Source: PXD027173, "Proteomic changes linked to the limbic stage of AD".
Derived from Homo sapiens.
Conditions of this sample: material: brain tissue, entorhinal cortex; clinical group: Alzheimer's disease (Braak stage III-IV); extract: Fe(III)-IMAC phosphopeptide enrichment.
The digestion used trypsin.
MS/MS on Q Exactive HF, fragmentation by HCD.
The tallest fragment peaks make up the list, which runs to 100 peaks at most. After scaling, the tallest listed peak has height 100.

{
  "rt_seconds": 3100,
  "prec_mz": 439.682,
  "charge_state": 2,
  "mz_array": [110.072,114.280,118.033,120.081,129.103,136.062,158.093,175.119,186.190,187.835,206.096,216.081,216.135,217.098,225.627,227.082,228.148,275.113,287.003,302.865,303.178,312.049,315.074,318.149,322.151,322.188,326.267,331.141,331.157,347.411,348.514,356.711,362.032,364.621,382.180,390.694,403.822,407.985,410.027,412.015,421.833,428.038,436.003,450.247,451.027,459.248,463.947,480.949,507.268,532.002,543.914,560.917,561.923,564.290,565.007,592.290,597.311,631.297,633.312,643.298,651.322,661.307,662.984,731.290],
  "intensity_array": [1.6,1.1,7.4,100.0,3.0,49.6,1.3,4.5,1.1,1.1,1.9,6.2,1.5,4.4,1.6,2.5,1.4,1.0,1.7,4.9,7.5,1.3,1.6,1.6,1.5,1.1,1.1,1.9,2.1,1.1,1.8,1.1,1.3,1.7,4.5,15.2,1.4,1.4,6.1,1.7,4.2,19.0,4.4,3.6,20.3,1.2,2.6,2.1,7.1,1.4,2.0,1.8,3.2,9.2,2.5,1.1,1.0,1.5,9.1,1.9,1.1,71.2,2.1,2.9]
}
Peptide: FS(ph)GGFGAR 99%
Calculated mass: 877.3484 Da | Intensity explained: 40% | Backbone bonds with an ion: 6 of 7 | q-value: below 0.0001 | Residues the ladder does not order: G6-A7
Matched peaks:
120.081 → immonium F
158.093 → y1-NH3
175.119 → y1
217.098 → b2-H3PO4
225.627 → y4++
228.148 → y2-H2O
303.178 → y3
315.074 → b2
331.141 → b4-H3PO4
390.694 → prec-H3PO4++
450.247 → y4
507.268 → y5
564.290 → y6
633.312 → y7-H3PO4
731.290 → y7